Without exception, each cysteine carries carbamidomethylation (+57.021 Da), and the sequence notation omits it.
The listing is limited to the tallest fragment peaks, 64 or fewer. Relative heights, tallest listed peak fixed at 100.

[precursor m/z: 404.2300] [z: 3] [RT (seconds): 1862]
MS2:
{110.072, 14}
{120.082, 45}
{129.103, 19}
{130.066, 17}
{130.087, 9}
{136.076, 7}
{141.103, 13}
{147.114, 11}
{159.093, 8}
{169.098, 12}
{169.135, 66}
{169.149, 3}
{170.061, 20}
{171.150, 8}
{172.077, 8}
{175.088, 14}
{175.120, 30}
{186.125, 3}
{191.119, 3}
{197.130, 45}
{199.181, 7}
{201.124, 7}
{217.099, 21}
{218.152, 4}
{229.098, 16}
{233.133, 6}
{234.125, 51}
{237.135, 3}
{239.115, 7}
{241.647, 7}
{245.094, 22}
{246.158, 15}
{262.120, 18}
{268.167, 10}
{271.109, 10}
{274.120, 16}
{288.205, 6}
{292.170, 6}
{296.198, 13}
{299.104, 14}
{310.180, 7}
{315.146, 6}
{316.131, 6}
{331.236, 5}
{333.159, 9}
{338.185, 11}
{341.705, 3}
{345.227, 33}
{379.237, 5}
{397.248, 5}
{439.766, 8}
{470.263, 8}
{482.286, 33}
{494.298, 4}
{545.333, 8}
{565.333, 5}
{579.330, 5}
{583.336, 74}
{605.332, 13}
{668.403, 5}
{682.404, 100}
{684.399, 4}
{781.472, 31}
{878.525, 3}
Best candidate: NFAPVVTHVAR (0.99)
Modified residues: none | Mass error: +5.2 ppm | Bonds covered: 9 of 10 | Source protein: Copine-5 (CPNE5, Q9HCH3) | Species: Homo sapiens | Observed mass: 1209.668 Da
Peak assignments: y6 = 682.404; y5 = 583.336; int PV-CO = 169.135; a2 = 234.125; immonium F = 120.082; int PV = 197.130; y3 = 345.227; y4 = 482.286; y7 = 781.472; y1 = 175.120; b2-NH3 = 245.094; b2 = 262.120; y2 = 246.158; immonium H = 110.072; int PVV = 296.198; int AP-CO = 141.103; int AP = 169.098; int VTH = 338.185; int APV = 268.167; b3 = 333.159; y8(2+) = 439.766; int VT = 201.124; int TH = 239.115; y4(2+) = 241.647; b3-H2O = 315.146; y5(2+) = 292.170; y4-NH3(2+) = 233.133; b3-NH3 = 316.131; int PVVT = 397.248; y6(2+) = 341.705; int HV = 237.135; y8 = 878.525

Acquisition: organism=Homo sapiens. Fragmentation mode: HCD.